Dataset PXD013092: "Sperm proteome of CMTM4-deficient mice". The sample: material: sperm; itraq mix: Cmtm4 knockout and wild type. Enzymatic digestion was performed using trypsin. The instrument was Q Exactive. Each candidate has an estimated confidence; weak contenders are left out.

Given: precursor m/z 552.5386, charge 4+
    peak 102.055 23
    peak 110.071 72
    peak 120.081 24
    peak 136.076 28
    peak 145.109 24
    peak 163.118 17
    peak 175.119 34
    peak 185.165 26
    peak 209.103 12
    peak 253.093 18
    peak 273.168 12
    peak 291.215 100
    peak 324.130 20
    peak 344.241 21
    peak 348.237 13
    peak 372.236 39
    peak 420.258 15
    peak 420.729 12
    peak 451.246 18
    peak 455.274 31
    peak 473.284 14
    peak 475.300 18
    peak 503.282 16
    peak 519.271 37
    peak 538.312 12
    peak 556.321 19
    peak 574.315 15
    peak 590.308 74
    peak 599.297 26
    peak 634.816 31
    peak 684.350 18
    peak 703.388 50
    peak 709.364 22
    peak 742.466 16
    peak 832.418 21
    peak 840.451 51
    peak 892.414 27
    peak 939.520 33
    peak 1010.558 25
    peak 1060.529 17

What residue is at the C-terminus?
The residue is arginine (R).

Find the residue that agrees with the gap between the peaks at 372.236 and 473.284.
Gap of 101.048 observed, consistent with residue mass 101.048 for threonine (T).

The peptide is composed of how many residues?
19 residues long.

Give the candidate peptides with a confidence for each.
[iTRAQ4plex]-AGVTTEEIDHAVHLAC[Carbamidomethyl]IAR (0.99)

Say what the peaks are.
175.119,y1+
519.271,y4+
590.308,y5+
840.451,y7+
420.729,y7++
939.520,y8+
1010.558,y9+
574.315,y10++
273.168,b2+
372.236,b3+
473.284,b4+
832.418,b7+
1060.529,b9+
599.297,b10++
634.816,b11++
684.350,b12++
455.274,b4-H2O+
556.321,b5-H2O+
344.241,a3+
209.103,internal-HA
253.093,internal-DH
324.130,internal-DHA
102.055,imm. E
110.071,imm. H
145.109,tag ion